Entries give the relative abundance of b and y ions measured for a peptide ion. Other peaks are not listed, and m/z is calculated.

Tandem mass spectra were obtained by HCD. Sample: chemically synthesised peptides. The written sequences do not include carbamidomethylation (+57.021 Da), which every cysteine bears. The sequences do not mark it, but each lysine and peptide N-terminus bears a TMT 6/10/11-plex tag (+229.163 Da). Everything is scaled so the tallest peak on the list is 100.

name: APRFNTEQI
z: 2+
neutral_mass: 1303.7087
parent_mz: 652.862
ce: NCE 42
mz: [132.102,260.160,301.207,351.218,389.203,398.260,408.240,458.764,523.285,554.361,587.314,701.430,815.473,907.463,916.520,1004.516,1045.563]
y: [16.0,9.0,100.0,4.0,1.0,4.0,11.0,13.0,50.0,5.0,19.0,4.0,3.0,4.0,2.0,22.0,8.0]
assignment: ["y1","y2","b1","b4 2+","y3","b2","b5 2+","b6 2+","b7 2+","b3","b8 2+","b4","b5","y7","b6","y8","b7"]

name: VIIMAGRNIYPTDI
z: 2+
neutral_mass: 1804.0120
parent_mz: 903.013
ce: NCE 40
mz: [132.102,247.129,329.239,442.323,445.229,485.807,542.829,555.407,599.371,608.293,680.902,686.447,757.484,814.506,837.466,1119.579,1250.620,1363.704,1476.788]
y: [3.0,4.0,100.0,52.0,17.0,18.0,14.0,36.0,16.0,6.0,12.0,25.0,19.0,8.0,14.0,6.0,17.0,18.0,9.0]
assignment: ["y1","y2","b1","b2","y4","b7 2+","b8 2+","b3","b9 2+","y5","b10 2+","b4","b5","b6","b13 2+","y10","y11","y12","y13"]

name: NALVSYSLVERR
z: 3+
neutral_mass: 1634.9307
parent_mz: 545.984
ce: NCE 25
mz: [166.114,175.119,280.169,331.220,336.711,344.213,380.227,415.250,460.263,505.275,528.334,559.331,627.403,646.870,672.415,714.435,731.417,759.447,877.498,964.530,1077.614,1176.683,1305.725]
y: [100.0,16.0,1.0,4.0,3.0,2.0,3.0,5.0,3.0,3.0,11.0,5.0,10.0,3.0,2.0,7.0,27.0,2.0,2.0,4.0,3.0,2.0,26.0]
assignment: ["y2 2+","y1","y4 2+","y2","y5 2+","b1","y6 2+","b2","y3","y8 2+","b3","y4","b4","y11 2+","y5","b5","b11 2+","y6","b6","b7","b8","b9","b10"]

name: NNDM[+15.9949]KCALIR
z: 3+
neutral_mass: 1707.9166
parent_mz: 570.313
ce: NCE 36
mz: [175.119,288.203,344.213,401.287,458.256,472.324,495.310,539.292,568.828,573.283,619.307,626.341,632.355,654.826,711.368,767.910]
y: [100.0,5.8,14.5,2.9,5.8,7.2,15.9,11.6,21.7,89.8,8.7,2.9,7.2,26.1,26.1,15.9]
assignment: ["y1","y2","b1","y3","b2","y4","y6 2+","b5 2+","y7 2+","b3","b6 2+","y8 2+","y5","b7 2+","b8 2+","b9 2+"]

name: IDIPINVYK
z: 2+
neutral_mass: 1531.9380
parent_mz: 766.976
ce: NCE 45
mz: [343.254,376.276,458.281,539.339,571.365,638.407,668.418,752.450,781.502,865.534,895.545,962.587]
y: [17.0,22.0,100.0,13.0,14.0,4.0,5.0,5.0,2.0,2.0,3.0,4.0]
assignment: ["b1","y1","b2","y2","b3","y3","b4","y4","b5","y5","b6","y6"]

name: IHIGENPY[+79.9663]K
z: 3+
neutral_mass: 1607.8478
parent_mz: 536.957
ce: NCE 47
mz: [240.660,297.202,325.713,343.254,358.683,376.276,390.234,447.256,480.313,593.397,619.305,650.419,716.358,779.461,893.504]
y: [18.0,3.0,10.0,75.0,62.0,44.0,3.0,2.0,100.0,6.0,24.0,5.0,18.0,2.0,1.0]
assignment: ["b2 2+","b3 2+","b4 2+","b1","y3 2+","y1","b5 2+","b6 2+","b2","b3","y2","b4","y3","b5","b6"]

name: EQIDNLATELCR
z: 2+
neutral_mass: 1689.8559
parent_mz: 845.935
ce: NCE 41
mz: [175.119,335.150,359.213,448.234,487.271,577.276,678.324,715.382,749.361,829.425,862.445,942.509,976.488,1013.547,1091.515,1114.594,1204.599,1243.637,1332.658]
y: [62.0,16.0,90.0,43.0,80.0,9.0,11.0,71.0,18.0,100.0,13.0,26.0,71.0,17.0,17.0,5.0,10.0,5.0,11.0]
assignment: ["y1","y2","b1","y3","b2","y4","y5","b4","y6","b5","y7","b6","y8","b7","y9","b8","y10","b9","y11"]

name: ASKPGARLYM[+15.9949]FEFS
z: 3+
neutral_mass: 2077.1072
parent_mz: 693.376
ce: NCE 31
mz: [106.050,253.118,301.207,373.252,382.161,388.239,485.808,563.858,620.401,701.932,775.450,848.984,913.505,987.040,1333.625]
y: [13.3,100.0,10.0,43.4,3.3,3.3,3.3,10.0,6.7,10.0,20.0,10.0,80.0,3.3,3.3]
assignment: ["y1","y2","b1","b3 2+","y3","b2","b6 2+","b7 2+","b8 2+","b9 2+","b10 2+","b11 2+","b12 2+","b13 2+","y11"]

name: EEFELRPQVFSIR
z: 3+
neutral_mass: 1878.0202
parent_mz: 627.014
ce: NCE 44
mz: [175.119,288.203,359.213,375.235,423.745,488.255,501.796,517.279,522.303,558.338,565.806,621.372,629.835,635.324,679.369,696.393,749.430,752.904,760.915,764.366,796.420,846.483,877.450,1504.800,1520.822]
y: [100.0,10.0,42.0,10.0,4.0,93.0,2.0,10.0,19.0,14.0,3.0,20.0,18.0,52.0,6.0,5.0,15.0,4.0,2.0,76.0,3.0,80.0,15.0,3.0,2.0]
assignment: ["y1","y2","b1","y3","y7 2+","b2","y8 2+","b6 2+","y4","y9 2+","b7 2+","y5","b8 2+","b3","b9 2+","y11 2+","y6","b10 2+","y12 2+","b4","b11 2+","y7","b5","b10","y12"]

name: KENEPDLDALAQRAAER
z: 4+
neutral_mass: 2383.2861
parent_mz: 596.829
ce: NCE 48
mz: [175.119,294.218,304.162,358.739,365.701,375.199,401.220,415.760,446.236,457.762,480.282,493.281,586.322,587.428,602.337,607.336,642.864,700.377,713.376,735.896,801.433]
y: [100.0,19.0,4.0,12.0,2.0,6.0,3.0,15.0,17.0,3.0,24.0,29.0,49.0,6.0,3.0,11.0,3.0,30.0,11.0,3.0,4.0]
assignment: ["y1","b1 2+","y2","b2 2+","y6 2+","y3","y7 2+","b3 2+","y4","y8 2+","b4 2+","y9 2+","b6 2+","b1","y5","y11 2+","b7 2+","b8 2+","y13 2+","b9 2+","y7"]

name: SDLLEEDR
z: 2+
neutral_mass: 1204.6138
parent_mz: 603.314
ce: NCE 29
mz: [175.119,290.146,317.202,419.188,432.229,545.313,548.231,658.397,661.315,774.399,787.440,889.426,916.482,1031.509]
y: [92.0,85.0,8.0,32.0,62.0,23.0,3.0,30.0,9.0,50.0,56.0,8.0,79.0,100.0]
assignment: ["y1","y2","b1","y3","b2","b3","y4","b4","y5","y6","b5","y7","b6","b7"]

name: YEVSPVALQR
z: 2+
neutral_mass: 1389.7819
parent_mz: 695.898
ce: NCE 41
mz: [175.119,303.178,393.234,416.262,487.299,522.276,621.345,683.420,708.377,770.452,805.429,869.520,904.498,975.535,998.563]
y: [100.0,12.0,34.0,8.0,9.0,87.0,43.0,24.0,84.0,20.0,8.0,28.0,31.0,23.0,19.0]
assignment: ["y1","y2","b1","y3","y4","b2","b3","y6","b4","y7","b5","y8","b6","b7","y9"]